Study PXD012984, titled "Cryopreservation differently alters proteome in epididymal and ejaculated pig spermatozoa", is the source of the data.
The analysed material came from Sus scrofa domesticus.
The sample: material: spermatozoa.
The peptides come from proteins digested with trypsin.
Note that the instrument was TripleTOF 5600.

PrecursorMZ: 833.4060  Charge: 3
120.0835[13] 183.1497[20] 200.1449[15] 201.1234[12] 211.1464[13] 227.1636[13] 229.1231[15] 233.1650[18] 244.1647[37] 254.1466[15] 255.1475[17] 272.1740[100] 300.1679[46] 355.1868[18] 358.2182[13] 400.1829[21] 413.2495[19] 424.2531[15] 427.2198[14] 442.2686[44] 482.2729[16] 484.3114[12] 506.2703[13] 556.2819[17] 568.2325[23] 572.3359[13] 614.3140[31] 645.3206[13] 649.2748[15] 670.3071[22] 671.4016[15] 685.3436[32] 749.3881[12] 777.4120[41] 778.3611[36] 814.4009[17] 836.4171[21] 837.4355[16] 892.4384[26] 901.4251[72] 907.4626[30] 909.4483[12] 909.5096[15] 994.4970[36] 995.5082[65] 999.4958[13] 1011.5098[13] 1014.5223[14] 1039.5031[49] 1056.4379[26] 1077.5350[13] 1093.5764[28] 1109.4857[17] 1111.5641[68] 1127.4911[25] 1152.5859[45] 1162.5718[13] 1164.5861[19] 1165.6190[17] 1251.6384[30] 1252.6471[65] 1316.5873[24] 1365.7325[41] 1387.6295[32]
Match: FLPITTSYDYDAPISEAGDPTPK (0.99)
Chemical formula: C114H168N24O39
Calculated monoisotopic mass: 2497.1901 Da
Explained intensity: 30%
Cleavages seen: 11 of 22
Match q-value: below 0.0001
Order not fixed by the main ion series: F1-P3, I4-T5, T6-D11, G18-D19, P20-T21, P22-K23
Peaks accounted for: y9 901.4251 | y11 1111.5641 | y4 442.2686 | y2 244.1647 | b12 1387.6295 | y7 685.3436 | y6 614.3140 | b11 1316.5873 | y12-18 1164.5861 | a2 233.1650 | y8 814.4009 | y11(2+) 556.2819 | y4-18 424.2531 | int(PISE) 427.2198 | y10 1014.5223 | b5 572.3359 | F immonium 120.0835 | b3 358.2182